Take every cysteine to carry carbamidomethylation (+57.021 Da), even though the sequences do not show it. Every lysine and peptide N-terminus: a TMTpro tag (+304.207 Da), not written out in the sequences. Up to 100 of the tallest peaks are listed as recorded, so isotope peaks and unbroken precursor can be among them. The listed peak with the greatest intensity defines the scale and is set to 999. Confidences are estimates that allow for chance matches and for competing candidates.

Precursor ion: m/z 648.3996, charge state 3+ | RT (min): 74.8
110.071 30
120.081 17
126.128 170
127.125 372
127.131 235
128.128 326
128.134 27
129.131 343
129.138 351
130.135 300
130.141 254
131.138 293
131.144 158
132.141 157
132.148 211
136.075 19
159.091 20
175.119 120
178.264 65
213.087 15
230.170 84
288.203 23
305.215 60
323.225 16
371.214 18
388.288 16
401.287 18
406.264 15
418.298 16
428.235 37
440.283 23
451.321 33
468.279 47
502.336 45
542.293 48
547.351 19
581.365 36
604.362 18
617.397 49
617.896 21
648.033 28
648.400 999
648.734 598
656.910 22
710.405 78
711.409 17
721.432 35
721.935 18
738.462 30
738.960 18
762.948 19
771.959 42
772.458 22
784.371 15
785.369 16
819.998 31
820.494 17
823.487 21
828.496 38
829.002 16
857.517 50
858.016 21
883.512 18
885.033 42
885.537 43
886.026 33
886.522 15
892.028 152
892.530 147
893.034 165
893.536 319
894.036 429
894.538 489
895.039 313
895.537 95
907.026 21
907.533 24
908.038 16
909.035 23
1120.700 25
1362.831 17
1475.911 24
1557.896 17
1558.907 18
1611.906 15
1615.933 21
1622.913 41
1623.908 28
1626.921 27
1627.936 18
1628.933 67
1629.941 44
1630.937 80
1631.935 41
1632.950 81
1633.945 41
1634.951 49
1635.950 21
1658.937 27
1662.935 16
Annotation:
ion	m/z
reporter	126.128
reporter	127.125
reporter	127.131
reporter	128.128
reporter	128.134
reporter	129.131
reporter	129.138
reporter	130.135
reporter	130.141
reporter	131.138
reporter	131.144
reporter	132.141
reporter	132.148
imm. Y	136.075
y1	175.119
y2	288.203
tag ion	305.215
y3	401.287
a1	440.283
b1	468.279
y4	502.336
b2	581.365
y8++	617.397
y8++ 13C	617.896
precursor+++	648.400
precursor+++ 13C	648.734
b6++	656.910
b3	710.405
b3 13C	711.409
b7++	721.432
b7++ 13C	721.935
y10++	738.462
y10++ 13C	738.960
b8-H2O++	762.948
b8++	771.959
b8++ 13C	772.458
b4	823.487
b9++	828.496
b9++ 13C	829.002
b10++	885.033
b10++ 13C	885.537
y7	1120.700
y9	1362.831
y10	1475.911
Putative peptide: YLELGKETLLR
Posterior probability: 0.95
Competing matches: none found
Monoisotopic mass: 1942.1748 Da
Error: +1.1 ppm
Cleavages seen: 9 of 10
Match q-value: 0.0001
Measured neutral mass: 1942.177 Da

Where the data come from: The sample was prepared from Mus musculus. Sample details: material: heart. Digestion protease: trypsin. How were the spectra acquired? On Orbitrap Fusion Lumos, using HCD.